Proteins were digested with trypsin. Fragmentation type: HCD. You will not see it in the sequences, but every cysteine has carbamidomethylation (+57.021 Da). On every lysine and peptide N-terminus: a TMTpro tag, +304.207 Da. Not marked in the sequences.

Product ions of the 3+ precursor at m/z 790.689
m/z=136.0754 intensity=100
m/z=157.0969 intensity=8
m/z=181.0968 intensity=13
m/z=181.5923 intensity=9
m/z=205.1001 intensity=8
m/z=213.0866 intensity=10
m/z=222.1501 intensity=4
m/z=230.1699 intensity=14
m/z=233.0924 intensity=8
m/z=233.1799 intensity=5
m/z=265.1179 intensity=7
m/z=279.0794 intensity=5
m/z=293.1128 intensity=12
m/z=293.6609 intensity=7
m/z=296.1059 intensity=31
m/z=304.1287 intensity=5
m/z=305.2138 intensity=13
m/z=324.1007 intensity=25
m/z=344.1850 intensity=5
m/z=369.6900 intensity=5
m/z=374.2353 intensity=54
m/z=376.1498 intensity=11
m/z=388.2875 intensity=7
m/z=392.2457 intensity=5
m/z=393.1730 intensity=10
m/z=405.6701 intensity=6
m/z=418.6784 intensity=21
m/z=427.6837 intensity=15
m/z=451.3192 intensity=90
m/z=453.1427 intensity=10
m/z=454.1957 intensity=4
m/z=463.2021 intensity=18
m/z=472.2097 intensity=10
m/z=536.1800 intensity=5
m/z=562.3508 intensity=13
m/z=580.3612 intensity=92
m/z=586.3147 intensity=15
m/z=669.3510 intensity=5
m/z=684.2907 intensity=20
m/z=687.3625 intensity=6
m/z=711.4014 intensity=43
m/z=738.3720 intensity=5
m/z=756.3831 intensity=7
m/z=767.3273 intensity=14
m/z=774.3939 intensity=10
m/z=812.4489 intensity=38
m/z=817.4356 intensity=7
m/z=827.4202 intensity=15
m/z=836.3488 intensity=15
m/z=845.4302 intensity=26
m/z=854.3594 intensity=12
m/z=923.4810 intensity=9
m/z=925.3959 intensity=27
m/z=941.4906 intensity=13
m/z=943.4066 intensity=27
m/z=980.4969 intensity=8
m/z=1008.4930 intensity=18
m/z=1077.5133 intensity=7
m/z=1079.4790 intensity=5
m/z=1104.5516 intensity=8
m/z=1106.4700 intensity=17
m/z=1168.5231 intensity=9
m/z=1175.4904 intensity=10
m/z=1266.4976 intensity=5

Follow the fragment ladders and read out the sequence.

At charge 3+, a precursor m/z of 790.689 gives a neutral mass of 2369.045 Da.

Reading the y ions from the C-terminus, with water plus a proton (19.018) as the start:
y1 451.3192: +432.3014 = K(+304.21)
y2 580.3612: +129.0420 = E
y3 711.4014: +131.0402 = M
y4 812.4489: +101.0475 = T
y5 941.4906: +129.0417 = E
y6 1104.5516: +163.0610 = Y
Whole peptide (MH+) minus the last y ion: 1265.50 = residues left unassigned

b series read N-terminus first; origin at a proton (1.007):
b1 472.2097: +471.2024 = S(+79.97) with the terminal +304.21
b3 684.2907: +212.0810 = possibly D + P
b? 943.4066: +259.1159 = possibly C(+57.02) + V, or M + Q
b? 1106.4700: +163.0634 = Y
b? 1266.4976: +160.0276 = C(+57.02)

These steps get as far as S[Phospho](212.0810 Da)(259.1159 Da)YCYETMEK, leaving the gaps open.

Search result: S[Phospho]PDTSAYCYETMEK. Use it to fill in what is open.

Gap 212.0810 -> PD (212.080)
Gap 259.1159 -> TSA (259.117)
Calculated mass 2369.045 Da; observed 2369.045 Da.

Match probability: 99%
Annotation: [(136.0754, "imm(Y)"), (580.3612, "y2+"), (451.3192, "y1+"), (711.4014, "y3+"), (812.4489, "y4+"), (296.1059, "int. YC-CO"), (943.4066, "b6+"), (925.3959, "b6-H2O+"), (845.4302, "b6-H3PO4+"), (324.1007, "int. YC"), (684.2907, "b3+"), (1008.4930, "b7-H3PO4+"), (1106.4700, "b7+"), (586.3147, "b3-H3PO4+"), (767.3273, "b4-H2O+"), (562.3508, "y2-H2O+"), (941.4906, "y5+"), (305.2138, "whole tag"), (854.3594, "b5-H2O+"), (293.1128, "int. YE"), (472.2097, "b1+"), (453.1427, "int. CYE"), (774.3939, "b5-H3PO4+"), (213.0866, "int. PD"), (923.4810, "y5-H2O+"), (1168.5231, "b8-H3PO4+"), (1104.5516, "y6+"), (265.1179, "int. YE-CO"), (687.3625, "b4-H3PO4+"), (1266.4976, "b8+")]